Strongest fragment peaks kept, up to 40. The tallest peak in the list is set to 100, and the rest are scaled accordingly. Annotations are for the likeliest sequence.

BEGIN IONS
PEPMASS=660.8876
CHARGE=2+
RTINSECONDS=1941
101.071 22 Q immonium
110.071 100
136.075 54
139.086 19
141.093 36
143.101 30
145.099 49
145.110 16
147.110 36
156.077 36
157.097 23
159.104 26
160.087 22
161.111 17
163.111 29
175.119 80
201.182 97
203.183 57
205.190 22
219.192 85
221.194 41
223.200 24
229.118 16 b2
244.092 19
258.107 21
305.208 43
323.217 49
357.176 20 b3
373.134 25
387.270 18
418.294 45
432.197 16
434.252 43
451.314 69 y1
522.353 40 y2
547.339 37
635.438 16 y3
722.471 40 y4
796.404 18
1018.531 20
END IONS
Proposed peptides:
1. IDQEISLAK[+304.2054] [90%]
Formula: C51[13C]7H101N14[15N]O19
Calculated mass: 1319.7603 Da
Precursor mass error: +0.2 ppm
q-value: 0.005
Measured neutral mass: 1319.761 Da
Order not shown by the fragments: I1-D2, E4-I5

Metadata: Organism(s): Penaeus vannamei. The sample: material: hepatopancreas; treatment: white spot syndrome virus infection; time: 12 h post infection. Protein digestion was performed with trypsin. Recorded on Q Exactive HF.